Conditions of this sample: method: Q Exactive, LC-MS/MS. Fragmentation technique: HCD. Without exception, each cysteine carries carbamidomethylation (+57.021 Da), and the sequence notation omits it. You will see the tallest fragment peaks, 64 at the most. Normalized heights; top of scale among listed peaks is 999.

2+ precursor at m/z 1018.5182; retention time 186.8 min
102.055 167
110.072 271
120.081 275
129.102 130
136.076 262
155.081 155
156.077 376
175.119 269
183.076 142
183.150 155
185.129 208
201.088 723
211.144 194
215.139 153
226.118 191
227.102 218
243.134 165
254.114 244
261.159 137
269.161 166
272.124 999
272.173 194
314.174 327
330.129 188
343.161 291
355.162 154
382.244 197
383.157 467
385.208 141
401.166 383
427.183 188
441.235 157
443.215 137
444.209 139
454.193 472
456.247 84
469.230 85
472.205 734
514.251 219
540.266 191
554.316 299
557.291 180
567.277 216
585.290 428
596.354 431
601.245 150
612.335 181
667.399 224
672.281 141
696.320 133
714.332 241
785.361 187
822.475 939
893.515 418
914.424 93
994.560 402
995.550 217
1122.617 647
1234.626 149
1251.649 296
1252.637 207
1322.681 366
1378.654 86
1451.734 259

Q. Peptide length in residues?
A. It has 20 residues.

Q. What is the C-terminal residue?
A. H, that is, histidine.

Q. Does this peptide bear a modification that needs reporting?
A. No reportable modification.

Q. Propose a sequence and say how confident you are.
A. EAAEAIEAEGATAPLTELLH
Match confidence: firm, 99%

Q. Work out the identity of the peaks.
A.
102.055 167 a1
110.072 271 H immonium
120.081 275 ?
129.102 130 ?
136.076 262 ?
155.081 155 ?
156.077 376 y1
175.119 269 ?
183.076 142 b2-H2O
183.150 155 int(PL-CO)
185.129 208 int(AI)
201.088 723 b2
211.144 194 int(PL)
215.139 153 int(LT)
226.118 191 ?
227.102 218 ?
243.134 165 int(IE)
254.114 244 b3-H2O
261.159 137 ?
269.161 166 y2
272.124 999 b3
272.173 194 ?
314.174 327 int(EAI)
330.129 188 int(EAE)
343.161 291 int(AAEA)
355.162 154 ?
382.244 197 y3
383.157 467 b4-H2O
385.208 141 int(AEAI)
401.166 383 b4
427.183 188 ?
441.235 157 int(PLTE)
443.215 137 int(EAIE)
444.209 139 a5
454.193 472 b5-H2O
456.247 84 ?
469.230 85 ?
472.205 734 b5
514.251 219 ?
540.266 191 ?
554.316 299 int(PLTEL)
557.291 180 a6
567.277 216 b6-H2O
585.290 428 b6
596.354 431 ?
601.245 150 ?
612.335 181 y5
667.399 224 int(PLTELL)
672.281 141 ?
696.320 133 b7-H2O
714.332 241 b7
785.361 187 b8
822.475 939 y7
893.515 418 y8
914.424 93 b9
994.560 402 y9
995.550 217 ?
1122.617 647 y11
1234.626 149 ?
1251.649 296 y12
1252.637 207 ?
1322.681 366 y13
1378.654 86 ?
1451.734 259 y14

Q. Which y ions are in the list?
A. y1, y2, y3, y5, y7, y8, y9, y11, y12, y13 and y14.

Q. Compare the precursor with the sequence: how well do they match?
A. Against the calculated m/z of 1018.5128, the error is +5.3 ppm.